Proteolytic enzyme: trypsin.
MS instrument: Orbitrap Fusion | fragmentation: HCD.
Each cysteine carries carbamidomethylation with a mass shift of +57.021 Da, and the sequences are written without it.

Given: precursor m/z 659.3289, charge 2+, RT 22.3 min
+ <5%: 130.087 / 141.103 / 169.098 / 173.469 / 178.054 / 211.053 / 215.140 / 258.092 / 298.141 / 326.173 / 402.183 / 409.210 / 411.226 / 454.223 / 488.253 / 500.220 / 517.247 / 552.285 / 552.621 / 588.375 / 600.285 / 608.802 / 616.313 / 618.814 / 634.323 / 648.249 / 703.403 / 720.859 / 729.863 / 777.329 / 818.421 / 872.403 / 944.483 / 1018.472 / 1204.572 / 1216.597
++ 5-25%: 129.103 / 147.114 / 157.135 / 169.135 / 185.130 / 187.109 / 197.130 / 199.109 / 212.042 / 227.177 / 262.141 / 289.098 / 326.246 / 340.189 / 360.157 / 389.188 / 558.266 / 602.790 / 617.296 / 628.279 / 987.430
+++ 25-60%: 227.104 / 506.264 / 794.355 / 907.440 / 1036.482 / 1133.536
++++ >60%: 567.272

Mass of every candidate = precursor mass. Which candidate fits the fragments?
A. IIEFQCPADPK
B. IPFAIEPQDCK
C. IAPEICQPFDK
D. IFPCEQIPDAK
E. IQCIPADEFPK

C, IAPEICQPFDK.

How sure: near certain
Ion assignments: 567.272 (y9(2+)), 907.440 (y7), 227.104 (int(PE)), 506.264 (y4), 794.355 (y6), 1036.482 (y8), 1133.536 (y9), 199.109 (int(PE-CO)), 157.135 (a2), 340.189 (int(PEI)), 628.279 (int(PEICQ)), 262.141 (y2), 185.130 (b2), 147.114 (y1), 617.296 (y5-NH3), 558.266 (y9-H2O(2+)), 602.790 (y10(2+)), 129.103 (y1-H2O), 289.098 (int(CQ)), 360.157 (int(PFD)), 634.323 (y5), 500.220 (int(PEIC)), 130.087 (y1-NH3), 616.313 (y5-H2O), 1018.472 (y8-H2O), 409.210 (y3), 1204.572 (y10), 298.141 (int(APE)), 488.253 (y4-H2O), 402.183 (int(ICQ)), 777.329 (y6-NH3), 169.098 (int(AP)), 411.226 (b4), 454.223 (y7(2+)), 141.103 (int(AP-CO))